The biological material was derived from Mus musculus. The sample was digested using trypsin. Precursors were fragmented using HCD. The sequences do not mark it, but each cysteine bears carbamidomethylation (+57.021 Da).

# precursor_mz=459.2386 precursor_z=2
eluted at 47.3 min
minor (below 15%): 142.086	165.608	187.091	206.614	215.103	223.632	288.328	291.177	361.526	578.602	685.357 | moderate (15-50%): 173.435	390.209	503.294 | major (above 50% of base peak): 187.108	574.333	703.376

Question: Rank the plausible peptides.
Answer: DVEALSQR
Estimated probability: 99%
Competing matches: none found

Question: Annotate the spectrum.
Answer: {"a2": 187.108, "b2": 215.103, "y3": 390.209, "y4": 503.294, "y5": 574.333, "y6-H2O": 685.357, "y6": 703.376}

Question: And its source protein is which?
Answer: Myosin-10 (Myh10, Q61879), residues 1400 to 1407.

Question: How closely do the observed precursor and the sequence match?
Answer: Calc. m/z 459.2380, error +1.3 ppm.

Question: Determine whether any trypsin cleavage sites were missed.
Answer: There are none.

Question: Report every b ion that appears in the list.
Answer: b2.